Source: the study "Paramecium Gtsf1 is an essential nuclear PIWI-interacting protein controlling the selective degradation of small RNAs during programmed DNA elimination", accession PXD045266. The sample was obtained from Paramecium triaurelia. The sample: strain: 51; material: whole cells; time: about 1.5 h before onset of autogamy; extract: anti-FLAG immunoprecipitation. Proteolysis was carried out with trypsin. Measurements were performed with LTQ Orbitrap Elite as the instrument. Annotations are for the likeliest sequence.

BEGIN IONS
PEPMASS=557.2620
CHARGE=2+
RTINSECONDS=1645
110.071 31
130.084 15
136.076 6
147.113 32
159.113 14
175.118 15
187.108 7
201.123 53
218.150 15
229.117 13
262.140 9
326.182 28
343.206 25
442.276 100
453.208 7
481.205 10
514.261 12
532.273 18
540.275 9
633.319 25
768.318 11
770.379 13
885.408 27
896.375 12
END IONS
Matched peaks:
* 147.113 = y1+
* 218.150 = y2+
* 532.273 = y5+
* 633.319 = y6+
* 770.379 = y7+
* 885.408 = y8+
* 229.117 = b2+
* 481.205 = b4+
* 768.318 = b7+
* 896.375 = b8+
* 514.261 = y5-H2O+
* 201.123 = a2+
* 453.208 = a4+
* 110.071 = imm. H
Candidate sequences:
1) DIDHTGEQAK (99%)
Modified residues: none
Molecular formula: C45H72N14O19
Precursor mass error: -0.3 ppm
Matched intensity: 55%
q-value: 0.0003
Neutral mass: 1112.509 Da
Peptide ends: one end was not made by the enzyme